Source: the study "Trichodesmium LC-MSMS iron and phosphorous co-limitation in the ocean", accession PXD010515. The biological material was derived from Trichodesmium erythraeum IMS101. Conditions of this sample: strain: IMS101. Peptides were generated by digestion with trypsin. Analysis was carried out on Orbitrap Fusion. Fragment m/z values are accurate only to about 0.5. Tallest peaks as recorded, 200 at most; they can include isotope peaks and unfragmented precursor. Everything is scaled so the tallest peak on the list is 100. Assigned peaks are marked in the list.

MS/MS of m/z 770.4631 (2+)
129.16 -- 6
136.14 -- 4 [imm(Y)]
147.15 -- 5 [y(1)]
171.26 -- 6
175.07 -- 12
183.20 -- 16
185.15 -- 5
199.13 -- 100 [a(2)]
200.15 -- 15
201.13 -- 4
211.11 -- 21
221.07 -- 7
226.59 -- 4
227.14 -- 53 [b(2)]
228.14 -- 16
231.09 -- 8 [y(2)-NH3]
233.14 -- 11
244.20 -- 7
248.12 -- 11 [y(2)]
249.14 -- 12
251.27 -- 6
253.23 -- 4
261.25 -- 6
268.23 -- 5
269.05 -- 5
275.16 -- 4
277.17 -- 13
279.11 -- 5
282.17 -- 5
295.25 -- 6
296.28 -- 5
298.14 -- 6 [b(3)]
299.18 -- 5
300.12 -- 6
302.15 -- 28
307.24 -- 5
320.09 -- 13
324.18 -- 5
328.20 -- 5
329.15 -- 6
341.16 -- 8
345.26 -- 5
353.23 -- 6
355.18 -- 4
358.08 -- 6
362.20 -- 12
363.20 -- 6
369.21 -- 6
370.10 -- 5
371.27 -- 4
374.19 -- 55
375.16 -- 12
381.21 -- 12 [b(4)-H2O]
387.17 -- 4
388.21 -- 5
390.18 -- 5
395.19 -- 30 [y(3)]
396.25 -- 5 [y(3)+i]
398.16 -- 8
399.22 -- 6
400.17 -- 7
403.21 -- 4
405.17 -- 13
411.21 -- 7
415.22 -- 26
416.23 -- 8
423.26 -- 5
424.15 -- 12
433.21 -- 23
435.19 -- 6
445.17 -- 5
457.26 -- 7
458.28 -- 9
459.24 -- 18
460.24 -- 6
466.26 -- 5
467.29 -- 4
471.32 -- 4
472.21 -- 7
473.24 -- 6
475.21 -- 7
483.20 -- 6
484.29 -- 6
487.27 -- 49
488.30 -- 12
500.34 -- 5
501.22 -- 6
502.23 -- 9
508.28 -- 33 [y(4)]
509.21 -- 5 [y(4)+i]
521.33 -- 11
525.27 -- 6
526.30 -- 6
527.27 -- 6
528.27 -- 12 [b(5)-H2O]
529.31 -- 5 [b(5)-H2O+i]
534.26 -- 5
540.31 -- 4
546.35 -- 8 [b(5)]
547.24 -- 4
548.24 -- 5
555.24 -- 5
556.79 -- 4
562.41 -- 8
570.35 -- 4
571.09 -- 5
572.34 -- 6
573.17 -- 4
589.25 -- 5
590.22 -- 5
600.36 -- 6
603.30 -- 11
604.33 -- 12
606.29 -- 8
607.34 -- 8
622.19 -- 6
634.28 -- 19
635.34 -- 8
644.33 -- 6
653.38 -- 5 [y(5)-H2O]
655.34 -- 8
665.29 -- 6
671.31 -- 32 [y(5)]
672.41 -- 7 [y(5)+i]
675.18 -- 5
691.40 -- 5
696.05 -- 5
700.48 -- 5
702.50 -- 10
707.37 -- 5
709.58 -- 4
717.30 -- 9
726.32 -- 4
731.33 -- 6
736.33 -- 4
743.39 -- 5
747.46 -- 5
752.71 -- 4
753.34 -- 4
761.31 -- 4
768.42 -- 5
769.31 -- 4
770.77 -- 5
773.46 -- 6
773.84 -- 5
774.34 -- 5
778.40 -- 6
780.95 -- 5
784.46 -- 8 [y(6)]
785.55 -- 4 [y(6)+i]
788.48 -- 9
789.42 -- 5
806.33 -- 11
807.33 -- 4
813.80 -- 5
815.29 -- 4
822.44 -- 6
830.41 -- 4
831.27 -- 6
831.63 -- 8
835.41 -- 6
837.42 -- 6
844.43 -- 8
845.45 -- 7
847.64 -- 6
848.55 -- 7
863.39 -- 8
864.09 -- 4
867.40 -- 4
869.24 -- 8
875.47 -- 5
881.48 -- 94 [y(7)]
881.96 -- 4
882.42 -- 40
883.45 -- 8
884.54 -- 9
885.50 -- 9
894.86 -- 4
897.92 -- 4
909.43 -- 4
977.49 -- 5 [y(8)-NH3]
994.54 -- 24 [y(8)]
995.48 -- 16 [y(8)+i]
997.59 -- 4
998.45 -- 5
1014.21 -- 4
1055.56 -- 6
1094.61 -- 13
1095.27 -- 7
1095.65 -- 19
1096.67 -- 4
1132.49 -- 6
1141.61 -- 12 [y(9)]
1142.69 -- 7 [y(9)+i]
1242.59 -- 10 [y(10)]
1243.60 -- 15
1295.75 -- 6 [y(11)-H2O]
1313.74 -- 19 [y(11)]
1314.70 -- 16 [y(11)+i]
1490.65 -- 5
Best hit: IIATFLPIYIFTK
Chance of being right: 99%
PTMs: none
Chemical formula: C79H122N14O17
Error: +0.3 ppm
Explained intensity: 30%
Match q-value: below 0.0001
From protein: Periplasmic solute binding protein (Tery_4951, Q10V59)
Protein's organism: Trichodesmium erythraeum
Stretches of unproven order: none